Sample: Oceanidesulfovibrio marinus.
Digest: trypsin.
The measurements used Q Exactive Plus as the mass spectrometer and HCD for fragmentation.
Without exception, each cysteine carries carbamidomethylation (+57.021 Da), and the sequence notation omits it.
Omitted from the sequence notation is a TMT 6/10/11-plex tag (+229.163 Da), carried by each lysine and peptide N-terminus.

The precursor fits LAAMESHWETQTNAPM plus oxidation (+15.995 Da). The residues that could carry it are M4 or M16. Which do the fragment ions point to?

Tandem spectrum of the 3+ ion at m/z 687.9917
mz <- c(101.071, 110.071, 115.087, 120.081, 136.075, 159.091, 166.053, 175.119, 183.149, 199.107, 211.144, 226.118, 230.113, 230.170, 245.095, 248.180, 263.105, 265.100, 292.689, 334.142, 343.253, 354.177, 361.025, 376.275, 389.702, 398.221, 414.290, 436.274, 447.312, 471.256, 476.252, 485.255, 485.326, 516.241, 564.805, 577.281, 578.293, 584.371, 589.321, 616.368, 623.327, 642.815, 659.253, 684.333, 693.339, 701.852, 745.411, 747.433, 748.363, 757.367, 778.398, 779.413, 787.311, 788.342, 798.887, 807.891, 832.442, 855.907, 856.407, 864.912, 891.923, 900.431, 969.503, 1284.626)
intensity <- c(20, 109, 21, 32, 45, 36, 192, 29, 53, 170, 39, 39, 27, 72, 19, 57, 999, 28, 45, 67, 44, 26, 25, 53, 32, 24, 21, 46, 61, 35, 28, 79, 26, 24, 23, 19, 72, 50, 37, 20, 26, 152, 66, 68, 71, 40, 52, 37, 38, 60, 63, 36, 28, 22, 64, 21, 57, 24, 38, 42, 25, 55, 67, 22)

M16, not M4, is consistent with y1 at 166.053, y2 at 263.105 and b9 2+ at 642.815. Localized to M16: LAAMESHWETQTNAPM[Oxidation].

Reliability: 0.99
Peaks accounted for: y1 (166.053), y2 (263.105), y3 (334.142), b1 (343.253), b2 (414.290), b3 (485.326), b4 (616.368), b5 (745.411), b6 (832.442), b7 (969.503), b7 2+ (485.255), b8 2+ (578.293), b9 (1284.626), b9 2+ (642.815), b10 2+ (693.339), b11 2+ (757.367), b12 2+ (807.891), b13 2+ (864.912), b14 2+ (900.431), y2-CH4SO (199.107), y2-H2O (245.095), b7-H2O 2+ (476.252), b10-H2O 2+ (684.333), b11-H2O 2+ (748.363), b12-H2O 2+ (798.887), b13-H2O 2+ (855.907), b13-NH3 2+ (856.407), b14-NH3 2+ (891.923), TQ internal (230.113), immonium Q (101.071), immonium H (110.071), immonium W (159.091), whole tag (230.170)